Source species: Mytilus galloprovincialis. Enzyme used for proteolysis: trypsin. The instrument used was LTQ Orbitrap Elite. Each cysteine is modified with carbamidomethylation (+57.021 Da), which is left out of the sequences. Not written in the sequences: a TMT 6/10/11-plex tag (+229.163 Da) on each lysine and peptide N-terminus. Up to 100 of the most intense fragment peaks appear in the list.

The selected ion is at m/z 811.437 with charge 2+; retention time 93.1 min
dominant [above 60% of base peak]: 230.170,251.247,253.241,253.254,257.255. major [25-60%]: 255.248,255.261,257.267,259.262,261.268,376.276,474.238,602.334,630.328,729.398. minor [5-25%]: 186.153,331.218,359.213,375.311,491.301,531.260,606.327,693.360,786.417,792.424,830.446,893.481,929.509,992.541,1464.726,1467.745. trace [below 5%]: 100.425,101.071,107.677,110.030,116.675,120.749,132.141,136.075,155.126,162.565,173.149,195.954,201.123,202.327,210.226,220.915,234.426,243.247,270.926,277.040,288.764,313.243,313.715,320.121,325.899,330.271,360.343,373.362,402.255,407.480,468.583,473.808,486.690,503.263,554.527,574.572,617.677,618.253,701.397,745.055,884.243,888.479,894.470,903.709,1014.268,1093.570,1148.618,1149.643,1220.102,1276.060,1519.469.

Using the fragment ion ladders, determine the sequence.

The 2+ precursor ion, m/z 811.437, has neutral mass 1620.859 Da.

y ladder, read from the C-terminal end, beginning with water plus a proton (19.018):
y1 376.276: +357.258 = K(+229.16)
y2 491.301: +115.025 = D
y3 606.327: +115.026 = D
y4 693.360: +87.033 = S
y5 792.424: +99.064 = V
y6 893.481: +101.057 = T
y7 992.541: +99.060 = V
y9 1148.618: +156.077 = perhaps G + V (order unknown)
Remainder from the last y ion to MH+: 473.25 = perhaps D + E, or M(+15.99) + P, after taking off the terminal +229.16 (order unknown)

The b series is read from the N-terminus and starts from a proton (1.007):
b1 359.213: +358.206 = E with the terminal +229.16
b2 474.238: +115.025 = D
b3 531.260: +57.022 = G
b4 630.328: +99.068 = V
b5 729.398: +99.070 = V
b6 830.446: +101.048 = T
b7 929.509: +99.063 = V

The matched sequence, EDGVVTVSDDK, has a theoretical mass of 1620.861 Da.

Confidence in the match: very strong
Fragment assignments: 230.170 = cleaved tag | 630.328 = b4 | 602.334 = a4 | 729.398 = b5 | 474.238 = b2 | 376.276 = y1 | 531.260 = b3 | 491.301 = y2 | 830.446 = b6 | 359.213 = b1 | 693.360 = y4 | 331.218 = a1 | 893.481 = y6 | 992.541 = y7 | 606.327 = y3 | 792.424 = y5 | 929.509 = b7 | 1148.618 = y9 | 701.397 = a5 | 503.263 = a3